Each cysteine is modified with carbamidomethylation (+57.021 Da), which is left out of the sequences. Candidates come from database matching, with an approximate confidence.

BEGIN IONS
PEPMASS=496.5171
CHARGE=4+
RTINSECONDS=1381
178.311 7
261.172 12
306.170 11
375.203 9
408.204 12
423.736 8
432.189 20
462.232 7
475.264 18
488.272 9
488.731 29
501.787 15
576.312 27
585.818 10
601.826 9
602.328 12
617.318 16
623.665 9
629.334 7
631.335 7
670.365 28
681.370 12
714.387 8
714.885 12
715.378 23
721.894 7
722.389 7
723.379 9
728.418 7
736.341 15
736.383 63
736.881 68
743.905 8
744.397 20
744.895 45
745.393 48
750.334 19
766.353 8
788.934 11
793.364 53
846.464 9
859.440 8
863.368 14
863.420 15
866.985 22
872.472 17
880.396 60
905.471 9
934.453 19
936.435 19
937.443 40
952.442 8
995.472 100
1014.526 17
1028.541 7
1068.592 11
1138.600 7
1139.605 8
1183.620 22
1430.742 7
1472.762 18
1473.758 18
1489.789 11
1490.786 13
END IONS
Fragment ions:
866.99: z15^2+
501.79: c8^2+
602.33: c10^2+ isotope
408.20: c3
681.37: z6
788.93: z14^2+
846.46: c7
601.83: c10^2+
623.67: c16^3+
423.74: c7^2+
1139.61: z10+H
1138.60: z10
Peptide call: SM(+15.99)RKVPNREATEISHVL
How sure: 90%
Chemical formula: C83H143N27O27S; Theoretical neutral mass: 1982.0367 Da; Precursor error: +1.3 ppm; Intensity explained: 11%; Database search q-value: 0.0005; Order not shown by the fragments: S1-M2, K4-N7, E9-A10, E12-V16

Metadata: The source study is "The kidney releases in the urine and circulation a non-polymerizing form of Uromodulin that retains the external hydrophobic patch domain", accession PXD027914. This one is from Homo sapiens. Digestion of the proteins employed chymotrypsin. Fragmentation method: EThcD.